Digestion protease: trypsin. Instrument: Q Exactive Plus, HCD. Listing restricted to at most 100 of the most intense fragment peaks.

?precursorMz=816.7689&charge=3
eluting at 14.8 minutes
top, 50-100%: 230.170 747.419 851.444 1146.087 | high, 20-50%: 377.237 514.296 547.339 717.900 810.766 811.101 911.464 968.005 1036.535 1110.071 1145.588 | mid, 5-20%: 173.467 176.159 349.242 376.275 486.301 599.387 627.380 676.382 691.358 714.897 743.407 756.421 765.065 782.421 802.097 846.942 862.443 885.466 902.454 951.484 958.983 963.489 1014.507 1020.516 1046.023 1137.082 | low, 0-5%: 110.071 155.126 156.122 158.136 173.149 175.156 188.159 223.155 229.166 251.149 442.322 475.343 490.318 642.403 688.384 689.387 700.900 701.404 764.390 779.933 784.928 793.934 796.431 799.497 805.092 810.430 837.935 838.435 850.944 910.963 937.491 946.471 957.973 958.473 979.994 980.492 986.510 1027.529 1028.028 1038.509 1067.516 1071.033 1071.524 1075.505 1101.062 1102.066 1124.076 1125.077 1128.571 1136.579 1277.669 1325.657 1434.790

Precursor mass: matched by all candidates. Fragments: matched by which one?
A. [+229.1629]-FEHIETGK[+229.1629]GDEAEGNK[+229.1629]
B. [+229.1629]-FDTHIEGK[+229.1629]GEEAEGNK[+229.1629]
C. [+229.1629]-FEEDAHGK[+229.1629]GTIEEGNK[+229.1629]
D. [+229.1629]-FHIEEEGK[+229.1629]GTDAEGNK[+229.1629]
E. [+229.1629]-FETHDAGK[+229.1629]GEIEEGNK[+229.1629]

Selected: D, [+229.1629]-FHIEEEGK[+229.1629]GTDAEGNK[+229.1629].

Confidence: 0.99
Marked peaks:
| m/z | ion |
|---|---|
| 376.28 | y1 |
| 490.32 | y2 |
| 547.34 | y3 |
| 676.38 | y4 |
| 747.42 | y5 |
| 862.44 | y6 |
| 963.49 | y7 |
| 1020.52 | y8 |
| 689.39 | y9++ |
| 1434.79 | y10 |
| 717.90 | y10++ |
| 782.42 | y11++ |
| 846.94 | y12++ |
| 911.46 | y13++ |
| 968.01 | y14++ |
| 1036.54 | y15++ |
| 691.36 | y15+++ |
| 377.24 | b1 |
| 514.30 | b2 |
| 627.38 | b3 |
| 756.42 | b4 |
| 885.47 | b5 |
| 1014.51 | b6 |
| 1071.52 | b7 |
| 714.90 | b8++ |
| 743.41 | b9++ |
| 793.93 | b10++ |
| 851.44 | b11++ |
| 951.48 | b13++ |
| 979.99 | b14++ |
| 946.47 | y7-NH3 |
| 837.94 | y12-H2O++ |
| 838.44 | y12-NH3++ |
| 902.45 | y13-H2O++ |
| 1027.53 | y15-H2O++ |
| 784.93 | b10-H2O++ |
| 349.24 | a1 |
| 486.30 | a2 |
| 599.39 | a3 |
| 986.51 | a6 |
| 810.77 | p-H2O+++ |
| 811.10 | p-NH3+++ |
| 223.16 | int(HI-CO) |
| 251.15 | int(HI) |
| 110.07 | imm H |
| 230.17 | whole tag |
| 980.49 | b14++ isotope |
| 1028.03 | y15-H2O++ isotope |